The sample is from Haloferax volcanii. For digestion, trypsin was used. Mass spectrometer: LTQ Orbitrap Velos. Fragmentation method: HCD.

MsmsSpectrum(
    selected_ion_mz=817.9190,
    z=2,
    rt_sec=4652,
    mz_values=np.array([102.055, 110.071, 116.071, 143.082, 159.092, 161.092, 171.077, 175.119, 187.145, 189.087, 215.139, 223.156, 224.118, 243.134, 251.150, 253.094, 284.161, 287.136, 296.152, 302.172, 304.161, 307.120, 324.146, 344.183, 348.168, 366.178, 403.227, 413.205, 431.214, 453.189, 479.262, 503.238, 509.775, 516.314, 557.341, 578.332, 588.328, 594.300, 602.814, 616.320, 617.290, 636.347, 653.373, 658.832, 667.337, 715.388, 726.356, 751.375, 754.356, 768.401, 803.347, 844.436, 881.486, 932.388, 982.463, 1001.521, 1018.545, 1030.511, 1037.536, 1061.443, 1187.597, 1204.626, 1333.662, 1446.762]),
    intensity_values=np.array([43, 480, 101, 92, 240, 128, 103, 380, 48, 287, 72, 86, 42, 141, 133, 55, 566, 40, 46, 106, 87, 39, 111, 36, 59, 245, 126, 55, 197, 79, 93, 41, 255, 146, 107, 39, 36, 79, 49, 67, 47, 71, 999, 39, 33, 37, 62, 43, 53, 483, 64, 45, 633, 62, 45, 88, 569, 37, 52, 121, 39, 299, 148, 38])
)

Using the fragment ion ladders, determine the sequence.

The 2+ precursor at m/z 817.9190 corresponds to a neutral mass of 1633.823 Da.

y ions in order from the C-terminus, measured from water plus a proton (19.018):
y1 175.119: +156.101 = R
y2 304.161: +129.042 = E
y3 403.227: +99.066 = V
y4 516.314: +113.087 = L/I
y5 653.373: +137.059 = H
y6 768.401: +115.028 = D
y7 881.486: +113.085 = L/I
y8 1018.545: +137.059 = H
y9 1204.626: +186.081 = W
y10 1333.662: +129.036 = E
y11 1446.762: +113.100 = L/I
Whole peptide (MH+) minus the last y ion: 188.07 = possibly G + M, or S + T

Start at 1.007 (a proton) and follow the b series from the N-terminus:
b2 189.087: +188.080 = possibly G + M, or S + T
b3 302.172: +113.085 = L/I
b4 431.214: +129.042 = E
b5 617.290: +186.076 = W
b6 754.356: +137.066 = H
b8 982.463: +228.107 = possibly D + L/I, or E + V, or M + P

Partial sequence: <188.080>LEWHLDHLVER. Each L may be isoleucine.

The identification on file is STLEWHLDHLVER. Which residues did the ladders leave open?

188.080 Da is ST, whose residues add up to 188.080.
Its calculated mass is 1633.821 Da, and the precursor gives 1633.823.

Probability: 99%
Explained peaks:
102.055: immonium E
110.071: immonium H
159.092: immonium W
161.092: a(2)
171.077: b(2)-H2O
175.119: y(1)
187.145: int TL-CO
189.087: b(2)
215.139: int TL
223.156: int HL-CO
243.134: int LE
251.150: int HL
253.094: int DH
284.161: b(3)-H2O
287.136: y(2)-NH3
296.152: int WH-CO
302.172: b(3)
304.161: y(2)
324.146: int WH
344.183: int TLE
366.178: int HLD
403.227: y(3)
413.205: b(4)-H2O
431.214: b(4)
453.189: int EWH
479.262: int LDHL
503.238: int HLDH
509.775: y(8) 2+
516.314: y(4)
594.300: y(9)-NH3 2+
602.814: y(9) 2+
617.290: b(5)
636.347: y(5)-NH3
653.373: y(5)
667.337: y(10) 2+
726.356: a(6)
751.375: y(6)-NH3
754.356: b(6)
768.401: y(6)
881.486: y(7)
982.463: b(8)
1001.521: y(8)-NH3
1018.545: y(8)
1187.597: y(9)-NH3
1204.626: y(9)
1333.662: y(10)
1446.762: y(11)